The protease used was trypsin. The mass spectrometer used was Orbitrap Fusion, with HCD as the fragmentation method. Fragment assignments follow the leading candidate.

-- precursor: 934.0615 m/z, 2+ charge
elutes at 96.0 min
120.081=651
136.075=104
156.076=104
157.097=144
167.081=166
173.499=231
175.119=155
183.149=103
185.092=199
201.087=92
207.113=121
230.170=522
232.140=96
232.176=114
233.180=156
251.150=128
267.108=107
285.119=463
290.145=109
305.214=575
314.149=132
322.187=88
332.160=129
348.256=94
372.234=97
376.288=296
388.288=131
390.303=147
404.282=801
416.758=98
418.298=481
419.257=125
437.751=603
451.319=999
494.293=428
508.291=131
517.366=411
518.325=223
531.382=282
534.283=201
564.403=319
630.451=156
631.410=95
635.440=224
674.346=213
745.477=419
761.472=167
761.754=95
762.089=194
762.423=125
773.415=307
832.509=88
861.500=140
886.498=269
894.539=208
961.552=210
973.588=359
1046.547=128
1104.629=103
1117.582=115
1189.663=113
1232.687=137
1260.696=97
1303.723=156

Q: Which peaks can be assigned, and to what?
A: y1 = 451.319; y2 = 564.403; y3 = 635.440; y5 = 894.539; b1 = 404.282; b2 = 517.366; b3 = 630.451; b4 = 745.477; b6 = 973.588; b7 = 1104.629; b8 = 1232.687; b9 = 1303.723; a1 = 376.288; intact tag = 305.214

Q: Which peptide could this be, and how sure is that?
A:
1. [TMTpro]-VLLDLDMQAIK[TMTpro], 99%

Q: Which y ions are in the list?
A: y1, y2, y3 and y5.

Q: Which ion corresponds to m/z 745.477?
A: m/z 745.477 = b4; the first 4 residues (VLLD), charge 1+.

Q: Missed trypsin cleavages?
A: Count: 0.